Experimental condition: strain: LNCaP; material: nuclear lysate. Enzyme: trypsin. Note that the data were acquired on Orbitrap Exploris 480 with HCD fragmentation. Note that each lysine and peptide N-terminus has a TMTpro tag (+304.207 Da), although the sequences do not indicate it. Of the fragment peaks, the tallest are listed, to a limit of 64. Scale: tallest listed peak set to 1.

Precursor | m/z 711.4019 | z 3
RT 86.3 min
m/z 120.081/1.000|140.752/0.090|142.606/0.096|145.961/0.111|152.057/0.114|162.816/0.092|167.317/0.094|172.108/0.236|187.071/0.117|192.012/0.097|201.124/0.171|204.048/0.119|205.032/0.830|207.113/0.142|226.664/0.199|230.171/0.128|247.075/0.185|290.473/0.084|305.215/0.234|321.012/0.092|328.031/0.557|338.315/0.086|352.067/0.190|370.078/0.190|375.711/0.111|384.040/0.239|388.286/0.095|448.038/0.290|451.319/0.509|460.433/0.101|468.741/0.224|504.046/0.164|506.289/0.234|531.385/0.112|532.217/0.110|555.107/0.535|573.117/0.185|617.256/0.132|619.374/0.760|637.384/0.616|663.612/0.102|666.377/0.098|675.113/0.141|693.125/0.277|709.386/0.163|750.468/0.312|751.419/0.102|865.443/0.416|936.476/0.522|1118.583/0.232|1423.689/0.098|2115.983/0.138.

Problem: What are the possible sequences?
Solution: SNLMDAISFVLGEK
Confidence: 99%
Runners-up: none found

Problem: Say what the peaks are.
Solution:
120.081: immonium F
305.215: intact tag
451.319: y1
506.289: b2
619.374: b3
637.384: y3
750.468: y4
865.443: b5
936.476: b6
1118.583: b8-H2O

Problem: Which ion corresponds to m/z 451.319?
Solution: m/z 451.319 is labelled y1, which refers to the last residue (K), charge 1+.

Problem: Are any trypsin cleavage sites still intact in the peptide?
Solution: None.